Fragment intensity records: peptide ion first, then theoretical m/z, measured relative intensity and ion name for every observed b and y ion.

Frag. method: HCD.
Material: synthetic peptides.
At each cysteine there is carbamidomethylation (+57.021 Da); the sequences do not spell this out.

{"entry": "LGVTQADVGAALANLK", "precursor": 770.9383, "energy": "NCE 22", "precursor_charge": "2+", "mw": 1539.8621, "mass_to_charge": [147.113, 260.197, 270.181, 371.229, 374.240, 445.277, 499.287, 558.361, 570.325, 585.828, 629.398, 636.351, 685.352, 685.886, 700.435, 714.396, 757.457, 784.420, 841.441, 856.525, 912.479, 971.552, 983.516, 1042.589, 1096.600, 1167.637, 1170.648, 1271.695, 1394.764], "int": [8, 8, 12, 19, 15, 23, 23, 15, 23, 8, 23, 54, 23, 12, 15, 4, 100, 35, 8, 31, 12, 62, 8, 69, 12, 8, 35, 23, 4], "annotation": ["y1", "y2", "b3", "b4", "y3", "y4", "b5", "y5", "b6", "y12 2+", "y6", "y13 2+", "b7", "y14 2+", "y7", "y15 2+", "y8", "b8", "b9", "y9", "b10", "y10", "b11", "y11", "b12", "b13", "y12", "y13", "b15"]}

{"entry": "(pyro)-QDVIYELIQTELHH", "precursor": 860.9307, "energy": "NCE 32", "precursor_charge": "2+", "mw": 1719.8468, "mass_to_charge": [156.077, 293.136, 326.135, 439.219, 535.262, 602.282, 636.310, 731.325, 764.369, 877.453, 990.537, 1119.579, 1282.643], "int": [20, 13, 18, 100, 8, 40, 25, 21, 30, 50, 41, 32, 34], "annotation": ["y1", "y2", "b3", "b4", "y4", "b5", "y5", "b6", "y6", "y7", "y8", "y9", "y10"]}

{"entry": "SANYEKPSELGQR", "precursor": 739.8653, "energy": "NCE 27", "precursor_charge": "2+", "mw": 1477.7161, "mass_to_charge": [159.076, 175.119, 273.119, 360.199, 436.183, 457.756, 473.283, 565.225, 603.809, 660.831, 689.358, 693.320, 696.349, 786.410, 914.505, 1006.448, 1043.548, 1206.611, 1304.612], "int": [2, 4, 14, 3, 13, 5, 8, 16, 8, 21, 3, 3, 4, 100, 27, 3, 17, 4, 2], "annotation": ["b2", "y1", "b3", "y3", "b4", "y8 2+", "y4", "b5", "y10 2+", "y11 2+", "y6", "b6", "y12 2+", "y7", "y8", "b9", "y9", "y10", "b12"]}

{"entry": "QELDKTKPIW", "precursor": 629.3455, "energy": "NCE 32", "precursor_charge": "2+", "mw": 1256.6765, "mass_to_charge": [205.097, 258.108, 318.181, 371.193, 386.739, 415.234, 422.232, 444.253, 470.759, 486.219, 500.795, 527.301, 543.329, 565.316, 614.314, 644.377, 715.362, 772.472, 843.457, 887.499, 940.510, 1000.583, 1053.594, 1129.625], "int": [83, 67, 28, 26, 9, 100, 4, 11, 6, 7, 20, 19, 28, 15, 7, 35, 19, 43, 13, 57, 6, 65, 9, 11], "annotation": ["y1", "b2", "y2", "b3", "y6 2+", "y3", "b7 2+", "y7 2+", "b8 2+", "b4", "y8 2+", "b9 2+", "y4", "y9 2+", "b5", "y5", "b6", "y6", "b7", "y7", "b8", "y8", "b9", "y9"]}

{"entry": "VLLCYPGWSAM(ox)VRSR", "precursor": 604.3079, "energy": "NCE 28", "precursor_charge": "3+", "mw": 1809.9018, "mass_to_charge": [175.119, 213.160, 326.244, 486.274, 533.267, 581.793, 649.338, 663.325, 743.340, 799.882, 856.424], "int": [1, 35, 5, 3, 3, 70, 1, 46, 80, 100, 10], "annotation": ["y1", "b2", "b3", "b4", "y9 2+", "y10 2+", "b5", "y11 2+", "y12 2+", "y13 2+", "y14 2+"]}

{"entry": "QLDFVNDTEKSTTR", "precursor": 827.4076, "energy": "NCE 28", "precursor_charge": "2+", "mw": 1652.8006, "mass_to_charge": [175.119, 242.150, 357.177, 377.214, 464.246, 504.245, 526.254, 575.789, 592.341, 603.314, 649.323, 706.836, 721.384, 763.378, 822.432, 937.458, 1051.501, 1150.570, 1297.638, 1412.665], "int": [5, 18, 15, 3, 21, 18, 10, 15, 15, 10, 38, 41, 8, 18, 31, 26, 100, 33, 23, 31], "annotation": ["y1", "b2", "b3", "y3", "y4", "b4", "y9 2+", "y10 2+", "y5", "b5", "y11 2+", "y12 2+", "y6", "y13 2+", "y7", "y8", "y9", "y10", "y11", "y12"]}